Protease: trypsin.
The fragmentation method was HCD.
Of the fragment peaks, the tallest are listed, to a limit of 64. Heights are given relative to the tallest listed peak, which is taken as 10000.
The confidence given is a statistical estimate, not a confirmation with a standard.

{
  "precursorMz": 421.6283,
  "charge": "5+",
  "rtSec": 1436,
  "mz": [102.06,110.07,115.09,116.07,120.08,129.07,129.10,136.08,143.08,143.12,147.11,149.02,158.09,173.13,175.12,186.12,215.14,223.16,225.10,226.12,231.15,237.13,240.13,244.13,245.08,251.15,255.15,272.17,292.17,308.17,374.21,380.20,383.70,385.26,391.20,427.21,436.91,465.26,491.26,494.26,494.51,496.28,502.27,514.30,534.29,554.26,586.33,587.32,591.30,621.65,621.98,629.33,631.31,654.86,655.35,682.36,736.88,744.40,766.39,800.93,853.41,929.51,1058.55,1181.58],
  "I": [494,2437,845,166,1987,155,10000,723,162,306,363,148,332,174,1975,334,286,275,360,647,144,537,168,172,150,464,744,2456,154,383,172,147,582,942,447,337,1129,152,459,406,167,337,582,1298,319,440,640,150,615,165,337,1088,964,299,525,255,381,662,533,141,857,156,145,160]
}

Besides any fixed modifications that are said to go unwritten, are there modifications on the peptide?
The answer is no.

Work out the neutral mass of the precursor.
Computed: 2103.105 Da. Method: (m/z − 1.00728) × 5.

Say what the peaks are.
175.12 [y(1)+ +R], 272.17 [y(2)+ +P], 385.26 [y(3)+ +L], 514.30 [y(4)+ +E], 629.33 [y(5)+ +D], 766.39 [y(6)+ +H], 383.70 [y(6)++], 853.41 [y(7)+ +S], 427.21 [y(7)++], 491.26 [y(8)++ +K], 591.30 [y(10)++ +AE], 655.35 [y(11)++ +K], 736.88 [y(12)++ +Y], 800.93 [y(13)++ +K], 534.29 [y(13)+++], 621.65 [y(15)+++ +FD], 158.09 [y(1)-NH3+], 255.15 [y(2)-NH3+], 496.28 [y(4)-H2O+], 186.12 [b(3)-H2O++], 244.13 [b(4)-NH3++], 225.10 [internal SH], 245.08 [internal DE], 292.17 [internal KY], 391.20 [internal KFD], 554.26 [internal FDKY], 102.06 [imm E], 110.07 [imm H], 120.08 [imm F], 136.08 [imm Y], 621.98 [y(15)+++ 13C]

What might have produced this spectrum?
* IKFDKYKAEKSHDELPR [near certain]

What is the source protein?
Apolipoprotein B-100 (APOB, P04114), residues 3228 to 3244.

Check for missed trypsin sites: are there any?
The missed-cleavage count is 4, with no cut after K2, K5, K7 and K10.

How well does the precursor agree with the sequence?
m/z (calc) = 421.6295; error = -2.9 ppm.